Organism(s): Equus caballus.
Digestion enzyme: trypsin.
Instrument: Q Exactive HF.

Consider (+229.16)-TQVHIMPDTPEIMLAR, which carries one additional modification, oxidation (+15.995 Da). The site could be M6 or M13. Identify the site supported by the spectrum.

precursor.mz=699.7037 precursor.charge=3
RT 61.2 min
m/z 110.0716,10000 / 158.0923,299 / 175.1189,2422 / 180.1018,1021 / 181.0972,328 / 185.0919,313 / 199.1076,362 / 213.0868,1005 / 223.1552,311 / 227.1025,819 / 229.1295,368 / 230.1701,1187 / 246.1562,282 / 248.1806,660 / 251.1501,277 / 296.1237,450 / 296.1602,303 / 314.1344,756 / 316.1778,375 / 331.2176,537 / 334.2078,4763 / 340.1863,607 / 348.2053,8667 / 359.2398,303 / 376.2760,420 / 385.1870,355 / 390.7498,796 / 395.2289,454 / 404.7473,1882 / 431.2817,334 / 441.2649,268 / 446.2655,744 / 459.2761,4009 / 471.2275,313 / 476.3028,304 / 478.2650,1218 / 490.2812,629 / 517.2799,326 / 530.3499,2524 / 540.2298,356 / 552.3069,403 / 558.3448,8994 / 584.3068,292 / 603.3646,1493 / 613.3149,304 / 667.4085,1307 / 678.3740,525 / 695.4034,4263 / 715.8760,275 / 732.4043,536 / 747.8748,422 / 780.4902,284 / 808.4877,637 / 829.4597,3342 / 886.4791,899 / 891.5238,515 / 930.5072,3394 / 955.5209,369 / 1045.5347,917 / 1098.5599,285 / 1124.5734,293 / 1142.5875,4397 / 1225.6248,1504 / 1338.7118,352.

Ion(s) y_7 at 829.4597, y_8 at 930.5072 and y_10 at 1142.5875: match for M6, no match for M13. The site is M6, that is, (+229.16)-TQVHIM(+15.99)PDTPEIMLAR.

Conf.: very strong, 99%
Explained peaks: 110.0716: immonium H, 558.3448: b_3, 348.2053: b_4++, 1142.5875: y_10, 695.4034: b_4, 459.2761: b_2, 930.5072: y_8, 829.4597: y_7, 530.3499: a_3, 175.1189: y_1, 404.7473: b_5++, 1225.6248: y_11-CH4SO, 603.3646: y_5, 667.4085: a_4, 478.2650: b_6++, 230.1701: intact tag, 213.0868: internal-PD, 1045.5347: y_9, 227.1025: internal-PE, 314.1344: internal-PDT, 808.4877: b_5, 490.2812: y_4, 340.1863: internal-PEI, 331.2176: b_1, 732.4043: y_6, 678.3740: b_4-NH3, 891.5238: b_6-CH4SO, 296.1237: internal-PDT-H2O, 747.8748: b_11++, 955.5209: b_6, 229.1295: y_2-NH3, 199.1076: internal-TP, 540.2298: internal-PDTPE, 1338.7118: y_12-CH4SO, 431.2817: a_2, 181.0972: internal-TP-H2O, 185.0919: internal-PD-CO, 471.2275: internal-PEIM, 223.1552: internal-HI-CO, 359.2398: y_3, 158.0923: y_1-NH3, 1124.5734: y_10-H2O, 584.3068: b_8++, 780.4902: a_5, 246.1562: y_2, 251.1501: internal-HI, 441.2649: b_2-H2O